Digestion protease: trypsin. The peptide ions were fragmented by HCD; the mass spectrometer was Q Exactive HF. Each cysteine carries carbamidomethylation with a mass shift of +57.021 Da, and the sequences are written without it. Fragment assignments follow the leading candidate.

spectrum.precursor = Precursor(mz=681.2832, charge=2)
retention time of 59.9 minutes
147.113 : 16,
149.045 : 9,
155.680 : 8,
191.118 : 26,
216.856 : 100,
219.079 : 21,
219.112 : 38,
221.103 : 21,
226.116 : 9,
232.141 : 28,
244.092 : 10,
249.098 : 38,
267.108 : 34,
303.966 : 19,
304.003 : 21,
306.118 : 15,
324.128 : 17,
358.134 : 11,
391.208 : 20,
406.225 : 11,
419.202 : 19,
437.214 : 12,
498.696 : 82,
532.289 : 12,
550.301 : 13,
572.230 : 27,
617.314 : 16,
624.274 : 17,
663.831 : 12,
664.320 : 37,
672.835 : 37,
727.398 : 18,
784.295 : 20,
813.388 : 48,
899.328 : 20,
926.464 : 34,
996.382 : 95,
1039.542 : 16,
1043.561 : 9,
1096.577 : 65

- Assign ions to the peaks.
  {"191.12": "a(2)", "219.11": "b(2)", "232.14": "y(2)", "498.70": "y(9)^2", "572.23": "y(10)^2", "624.27": "y(6)", "784.30": "y(7)", "899.33": "y(8)", "996.38": "y(9)"}

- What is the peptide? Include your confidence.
  AFFPDCYGGDGR
Reliability: 0.99

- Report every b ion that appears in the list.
  b2.

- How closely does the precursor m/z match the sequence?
  Since the calculated m/z is 681.2826, the error works out to +0.9 ppm.

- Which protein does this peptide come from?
  Vesicular inhibitory amino acid transporter (slc32a1, A1L1T3), residues 421 to 432.